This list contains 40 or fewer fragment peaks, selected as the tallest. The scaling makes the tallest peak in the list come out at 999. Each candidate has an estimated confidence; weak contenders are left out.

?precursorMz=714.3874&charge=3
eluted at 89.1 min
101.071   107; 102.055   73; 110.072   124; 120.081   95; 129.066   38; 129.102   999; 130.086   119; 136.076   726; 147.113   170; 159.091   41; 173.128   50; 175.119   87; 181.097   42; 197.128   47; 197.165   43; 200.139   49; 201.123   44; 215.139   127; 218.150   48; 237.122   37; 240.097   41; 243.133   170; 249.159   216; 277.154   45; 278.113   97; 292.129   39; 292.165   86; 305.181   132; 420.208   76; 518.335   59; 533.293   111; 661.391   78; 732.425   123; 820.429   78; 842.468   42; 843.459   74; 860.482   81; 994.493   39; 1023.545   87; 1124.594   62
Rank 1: LYKLELEQTYQAKLDSAK 99%
Mods: none; Precursor mass error: -0.6 ppm; Intensity explained: 82%; Source protein: Lamin-B2 (LMNB2, Q03252); Organism: Homo sapiens; Order not shown by the fragments: L1-Y2, K3-L4, E5-Q8
Identified fragments: imm Q (101.07); imm E (102.06); y1-H2O (129.10); y1-NH3 (130.09); imm Y (136.08); y1 (147.11); y2-H2O (200.14); y2-NH3 (201.12); int LE-CO (215.14); y2 (218.15); int LE (243.13); a2 (249.16); b2 (277.15); int YQ (292.13); int YK (292.17); y3 (305.18); y4 (420.21); b4 (518.34); y5 (533.29); y6 (661.39); y7 (732.43); y8-H2O (842.47); y8-NH3 (843.46); y8 (860.48); y9 (1023.55); y10 (1124.59)

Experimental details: Sample source (organism): Homo sapiens. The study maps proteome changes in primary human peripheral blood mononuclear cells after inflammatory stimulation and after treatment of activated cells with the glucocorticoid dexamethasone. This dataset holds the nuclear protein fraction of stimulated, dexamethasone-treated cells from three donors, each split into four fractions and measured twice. Conditions of this sample: material: peripheral blood mononuclear cells; treatment: inflammatory stimulation plus dexamethasone; extract: nuclear proteins; method: Q Exactive LC-MS/MS. The peptides come from proteins digested with trypsin. Method used for fragmentation: HCD.